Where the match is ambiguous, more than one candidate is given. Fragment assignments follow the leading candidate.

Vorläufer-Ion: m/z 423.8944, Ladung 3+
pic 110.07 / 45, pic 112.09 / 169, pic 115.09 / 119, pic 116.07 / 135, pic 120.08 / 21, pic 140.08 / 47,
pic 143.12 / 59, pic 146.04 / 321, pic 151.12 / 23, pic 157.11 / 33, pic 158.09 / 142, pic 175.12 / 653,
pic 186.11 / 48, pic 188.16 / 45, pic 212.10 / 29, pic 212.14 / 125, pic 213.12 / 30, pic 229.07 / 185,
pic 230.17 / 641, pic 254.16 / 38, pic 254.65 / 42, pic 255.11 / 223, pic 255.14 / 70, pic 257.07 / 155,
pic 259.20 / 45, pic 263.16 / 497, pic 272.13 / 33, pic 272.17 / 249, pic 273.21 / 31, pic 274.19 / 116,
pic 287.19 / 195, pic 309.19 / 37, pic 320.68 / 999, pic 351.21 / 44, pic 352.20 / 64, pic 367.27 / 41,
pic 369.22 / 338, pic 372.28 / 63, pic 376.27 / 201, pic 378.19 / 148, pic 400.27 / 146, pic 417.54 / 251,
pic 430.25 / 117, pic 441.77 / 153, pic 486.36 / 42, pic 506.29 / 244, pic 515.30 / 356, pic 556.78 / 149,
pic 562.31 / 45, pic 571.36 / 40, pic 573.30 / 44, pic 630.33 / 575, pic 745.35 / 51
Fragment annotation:
y1: 175.12
y2: 272.17
y3: 369.22
y4(2+): 263.16
y5(2+): 320.68
y6(2+): 378.19
b1: 287.19
b2: 400.27
b3: 515.30
b4: 630.33
b5: 745.35
y1-H2O: 157.11
y1-NH3: 158.09
y2-H2O: 254.16
y2-NH3: 255.14
y3-H2O: 351.21
y3-NH3: 352.20
y4-NH3(2+): 254.65
a1: 259.20
a2: 372.28
DR internal: 272.13
Imm-R-NH3: 112.09
tag ion: 230.17
Putative peptide: [+229.1629]-GLDDDRPPR (99%)
Mods: a TMT 6/10/11-plex tag on the N-terminus | Chemical formula: C50[13C]4H89N16[15N]O18 | Calculated monoisotopic mass: 1268.6676 Da | Mass error: -4.9 ppm | Protein match: Eukaryotic translation initiation factor 3 subunit A (Eif3a, Q1JU68) | Residues: 1021-1029 | Taxon: Rattus norvegicus | Residues whose order the peaks leave open: none

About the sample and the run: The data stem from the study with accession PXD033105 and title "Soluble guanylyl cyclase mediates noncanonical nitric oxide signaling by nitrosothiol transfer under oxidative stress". The study covers Mus musculus and Rattus norvegicus. The proteins were cleaved with trypsin. Instrument of acquisition: Q Exactive HF.